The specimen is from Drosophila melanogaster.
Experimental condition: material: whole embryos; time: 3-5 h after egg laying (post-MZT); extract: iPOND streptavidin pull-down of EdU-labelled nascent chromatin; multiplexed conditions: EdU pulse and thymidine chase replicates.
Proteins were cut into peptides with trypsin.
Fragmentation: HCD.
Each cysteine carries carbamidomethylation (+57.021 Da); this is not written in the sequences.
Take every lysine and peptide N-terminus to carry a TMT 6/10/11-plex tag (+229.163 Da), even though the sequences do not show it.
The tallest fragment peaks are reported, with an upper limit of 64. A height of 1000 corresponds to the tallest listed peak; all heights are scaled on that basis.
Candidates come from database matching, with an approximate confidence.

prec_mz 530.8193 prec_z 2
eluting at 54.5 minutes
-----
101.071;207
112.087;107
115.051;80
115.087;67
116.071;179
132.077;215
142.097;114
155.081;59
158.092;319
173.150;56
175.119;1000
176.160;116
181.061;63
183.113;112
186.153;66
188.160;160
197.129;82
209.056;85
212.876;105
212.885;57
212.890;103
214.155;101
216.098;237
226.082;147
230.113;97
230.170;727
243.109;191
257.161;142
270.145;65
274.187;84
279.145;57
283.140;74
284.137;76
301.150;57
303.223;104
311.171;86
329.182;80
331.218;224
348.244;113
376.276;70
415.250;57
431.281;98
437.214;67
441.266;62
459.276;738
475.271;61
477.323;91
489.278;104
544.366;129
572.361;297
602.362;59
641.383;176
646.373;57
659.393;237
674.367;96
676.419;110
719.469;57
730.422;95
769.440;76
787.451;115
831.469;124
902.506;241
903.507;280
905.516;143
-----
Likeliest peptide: TQISQVR (0.99)
Elemental formula: C42[13C]4H82N13[15N]O14
Calculated mass: 1059.6239 Da
Mass error: +0.1 ppm
Cleavages seen: 6 of 6
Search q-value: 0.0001
Organism: Drosophila melanogaster
Explained peaks:
mz,ion
101.07,Q immonium
112.09,R-NH3 immonium
158.09,y1-NH3
175.12,y1
216.10,internal SQ
230.17,tag ion
257.16,y2-NH3
274.19,y2
303.22,a1
311.17,internal QIS-H2O
329.18,internal QIS
331.22,b1
431.28,a2
441.27,b2-H2O
459.28,b2
489.28,y4
544.37,a3
572.36,b3
602.36,y5
641.38,b4-H2O
659.39,b4
730.42,y6
769.44,b5-H2O
787.45,b5